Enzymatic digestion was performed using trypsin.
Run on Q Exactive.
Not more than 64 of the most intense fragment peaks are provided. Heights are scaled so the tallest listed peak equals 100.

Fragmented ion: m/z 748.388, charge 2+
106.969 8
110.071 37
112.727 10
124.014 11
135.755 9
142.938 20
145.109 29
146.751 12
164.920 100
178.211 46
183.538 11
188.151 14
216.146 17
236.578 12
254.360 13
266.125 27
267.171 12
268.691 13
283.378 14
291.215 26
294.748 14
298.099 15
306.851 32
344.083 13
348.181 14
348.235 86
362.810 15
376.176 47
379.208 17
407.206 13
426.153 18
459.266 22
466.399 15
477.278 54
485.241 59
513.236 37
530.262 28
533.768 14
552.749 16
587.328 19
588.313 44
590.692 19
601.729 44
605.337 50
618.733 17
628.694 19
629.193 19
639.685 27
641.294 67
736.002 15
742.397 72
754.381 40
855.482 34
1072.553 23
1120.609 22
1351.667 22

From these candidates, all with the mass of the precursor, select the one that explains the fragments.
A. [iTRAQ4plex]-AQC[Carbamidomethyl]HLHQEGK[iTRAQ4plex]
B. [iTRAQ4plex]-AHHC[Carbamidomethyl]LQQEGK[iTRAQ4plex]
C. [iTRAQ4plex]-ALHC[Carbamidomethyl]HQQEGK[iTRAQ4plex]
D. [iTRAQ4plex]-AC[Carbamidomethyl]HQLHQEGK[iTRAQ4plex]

Result: D, [iTRAQ4plex]-AC[Carbamidomethyl]HQLHQEGK[iTRAQ4plex]. Matched b and y ions stand at 9 for A, 5 for B, 5 for C and 12 for D.

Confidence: very strong
Fragment ions:
348.235  y_2
742.397  y_5
641.294  b_4
485.241  a_3
477.278  y_3
605.337  y_4
376.176  b_2
588.313  y_4-NH3
754.381  b_5
110.071  H immonium
513.236  b_3
855.482  y_6
145.109  cleaved tag
266.125  internal HQ
291.215  y_1
459.266  y_3-H2O
1120.609  y_8
587.328  y_4-H2O
426.153  internal C[Carbamidomethyl]HQ
379.208  internal HQL
216.146  b_1
298.099  internal C[Carbamidomethyl]H
348.181  a_2
188.151  a_1